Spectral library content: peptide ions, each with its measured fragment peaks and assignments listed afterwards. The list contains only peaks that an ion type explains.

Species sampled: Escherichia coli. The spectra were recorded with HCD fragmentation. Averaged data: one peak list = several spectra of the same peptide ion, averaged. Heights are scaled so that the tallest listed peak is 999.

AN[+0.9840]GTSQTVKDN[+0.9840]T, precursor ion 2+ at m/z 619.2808
101.071 159 immonium Q
102.055 138 y1-H2O
120.066 414 y1
159.076 108 a2
187.071 357 b2
216.098 146 a3
217.082 129 y2-H2O
235.092 120 y2
244.093 218 b3
256.093 219 internal N[+0.9840]GT-H2O
274.103 162 internal N[+0.9840]GT
327.129 246 b4-H2O
359.156 195 internal KDN[+0.9840]
478.214 999 y4
559.270 189 y5-H2O
577.283 276 y5
678.328 443 y6
789.363 174 y7-NH3
893.419 450 y8
994.466 196 y9
1051.486 152 y10
Reliability: 0.99

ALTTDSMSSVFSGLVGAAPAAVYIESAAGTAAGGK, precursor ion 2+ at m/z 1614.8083
261.156 153 y3
332.193 156 y4
403.230 111 y5
502.254 87 b5
561.299 278 y7
632.340 274 y8
702.310 86 b7-H2O
703.370 158 y9
720.329 96 b7
790.406 310 y10
919.452 303 y11
975.440 210 b10-H2O
993.454 95 b10
1032.523 189 y12
1140.505 87 b11
1195.592 379 y13
1294.646 171 y14
1365.691 175 y15
1515.766 85 y17-H2O
1516.771 86 y17-NH3
1533.790 999 y17
1604.823 435 y18
1675.859 118 y19
1676.849 142 y19 M+1
1677.818 89 b18-H2O
1732.885 642 y20
1831.977 279 y21
2002.032 155 y23
2089.049 173 y24
2236.145 182 y25
Reliability: 0.99

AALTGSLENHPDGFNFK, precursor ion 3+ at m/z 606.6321
129.102 488 y1-H2O
130.086 244 y1-NH3
143.081 515 b2
147.113 429 y1
157.133 187 internal AL-CO
159.076 105 internal TG
173.128 104 internal SL-CO
185.128 105 internal AL
187.144 290 internal LT-CO
197.128 153 internal LT-H2O
201.123 120 internal SL
215.139 462 internal LT
243.134 148 internal LE
246.108 130 internal TGS
256.165 237 b3
294.181 277 y2
357.214 114 b4
408.225 147 y3
612.313 274 y5
659.315 115 y11^2+
702.831 150 y12^2+
722.830 105 y13-NH3^2+
731.341 559 y13^2+
773.356 134 y14-NH3^2+
781.865 625 y14^2+
824.393 999 y7
838.406 120 y15^2+
961.451 176 y8
1075.496 174 y9
1204.536 108 y10
Reliability: 0.99

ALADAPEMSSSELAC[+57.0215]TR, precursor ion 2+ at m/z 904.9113
157.134 280 a2
175.119 162 y1
185.128 316 b2
199.108 73 internal PE-CO
227.102 226 internal PE
256.165 92 b3
258.108 240 internal ADA
276.167 132 y2
300.155 97 internal LAD
353.182 46 b4-H2O
358.143 83 internal PEM
371.192 265 b4
414.234 121 a5
436.198 103 y3
442.230 96 b5
445.172 58 internal PEMS
507.234 132 y4
620.322 106 y5
675.295 40 y12-H2O^2+
684.301 158 y12^2+
749.363 57 y6
836.394 117 y7
923.425 189 y8
1010.457 365 y9
1141.497 264 y10
1270.538 113 y11
1349.580 37 y12-H2O
1367.593 999 y12
1438.631 92 y13
1553.665 66 y14
1624.688 38 y15
Reliability: 0.99

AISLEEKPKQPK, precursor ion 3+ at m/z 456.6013
102.055 87 immonium E
129.102 739 y1-H2O
130.087 170 y1-NH3
147.113 221 y1
157.134 999 a2
185.129 196 b2
244.165 290 y2
492.280 109 y8^2+
548.823 92 y9^2+
583.332 95 y10-H2O^2+
592.339 705 y10^2+
597.374 261 y5
725.468 77 y6
854.508 72 y7
983.550 99 y8
Reliability: 0.99